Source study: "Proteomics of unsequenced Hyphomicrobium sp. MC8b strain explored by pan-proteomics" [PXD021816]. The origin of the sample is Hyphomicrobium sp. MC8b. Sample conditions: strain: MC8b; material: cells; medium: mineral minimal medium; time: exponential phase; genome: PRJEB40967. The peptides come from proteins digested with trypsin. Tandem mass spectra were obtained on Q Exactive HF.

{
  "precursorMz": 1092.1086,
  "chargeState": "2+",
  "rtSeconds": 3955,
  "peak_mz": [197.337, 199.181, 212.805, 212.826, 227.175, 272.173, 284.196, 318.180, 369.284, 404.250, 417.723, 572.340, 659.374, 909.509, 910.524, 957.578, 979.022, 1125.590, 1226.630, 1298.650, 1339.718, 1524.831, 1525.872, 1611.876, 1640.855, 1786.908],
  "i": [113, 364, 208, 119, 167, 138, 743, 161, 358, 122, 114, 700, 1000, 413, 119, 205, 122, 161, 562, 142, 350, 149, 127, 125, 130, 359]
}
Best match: ILGLFGDKITTDHISPAGSIK
Certainty: 99%
Molecular formula: C99H163N25O30; Calculated mass: 2182.1998 Da; Precursor mass error: +1.3 ppm; Matched intensity: 73%; Bond coverage: 9 of 20; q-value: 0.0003; Order not shown by the fragments: L4-K8, T11-D12, H13-I14, P16-A17, G18-K21
Fragment annotation: a2 = 199.181 | b2 = 227.175 | b3 = 284.196 | GLF internal = 318.180 | y4 = 404.250 | y6 = 572.340 | y7 = 659.374 | y9 = 909.509 | b9 = 957.578 | y19++ = 979.022 | y11 = 1125.590 | y12 = 1226.630 | y13 = 1339.718 | b14 = 1524.831 | b15 = 1611.876